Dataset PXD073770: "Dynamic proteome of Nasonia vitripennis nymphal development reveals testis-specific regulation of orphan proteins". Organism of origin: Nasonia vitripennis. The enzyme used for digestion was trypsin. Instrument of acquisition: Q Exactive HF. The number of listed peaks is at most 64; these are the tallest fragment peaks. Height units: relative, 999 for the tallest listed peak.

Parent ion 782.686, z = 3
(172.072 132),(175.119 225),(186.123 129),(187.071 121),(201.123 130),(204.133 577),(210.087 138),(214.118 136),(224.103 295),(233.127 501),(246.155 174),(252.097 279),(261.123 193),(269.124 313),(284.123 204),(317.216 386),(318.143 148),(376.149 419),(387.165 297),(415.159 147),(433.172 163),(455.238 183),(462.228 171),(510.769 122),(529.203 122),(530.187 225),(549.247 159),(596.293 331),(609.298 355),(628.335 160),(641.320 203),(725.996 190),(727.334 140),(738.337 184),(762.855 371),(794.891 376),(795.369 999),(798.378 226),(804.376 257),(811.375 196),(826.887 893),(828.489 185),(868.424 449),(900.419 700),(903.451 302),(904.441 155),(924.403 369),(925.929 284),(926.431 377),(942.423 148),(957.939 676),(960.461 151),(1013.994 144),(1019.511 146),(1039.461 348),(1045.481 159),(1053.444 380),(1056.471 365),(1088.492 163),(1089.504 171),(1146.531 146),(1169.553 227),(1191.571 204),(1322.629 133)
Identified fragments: 204.133 [y2]; 317.216 [y3]; 1019.511 [y9]; 1191.571 [y11]; 596.293 [y11 2+]; 727.334 [y13 2+]; 762.855 [y14 2+]; 798.378 [y15 2+]; 826.887 [y16 2+]; 900.419 [y17 2+]; 957.939 [y18 2+]; 1039.461 [y19 2+]; 172.072 [b2]; 269.124 [b3]; 186.123 [y2-H2O]; 794.891 [y16-CH4SO 2+]; 868.424 [y17-CH4SO 2+]; 925.929 [y18-CH4SO 2+]; 252.097 [b3-NH3]; 415.159 [b4-NH3]; 529.203 [b5-H2O]; 530.187 [b5-NH3]; 318.143 [int. GPY]; 376.149 [int. PYD]; 433.172 [int. GPYD]; 926.431 [y18-CH4SO 2+ isotope]
Peptide call: NGPYDFGAAFDGDGDRNM[Oxidation]IIGK
Match probability: 99%
PTMs: oxidation on M18
Molecular formula: C101H148N28O35S
Monoisotopic mass: 2345.0383 Da
Share of listed intensity explained: 49%
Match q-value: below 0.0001
Order not shown by the fragments: N1-G2, F10-D11, G12-D13, G14-I19, G21-K22
Likely interfering peptide: AFVHWYVGEGM[Oxidation]EEGEFSEAR, charge 3, m/z 782.67; its peaks: 175.119 [y1]; 246.155 [y2]; 455.238 [b4]; 462.228 [y4]; 609.298 [y5]; 641.320 [b5]; 738.337 [y6]; 804.376 [b6]; 903.451 [b7]; 924.403 [y8]; 1053.444 [y9]; 1089.504 [b9]; 1146.531 [b10]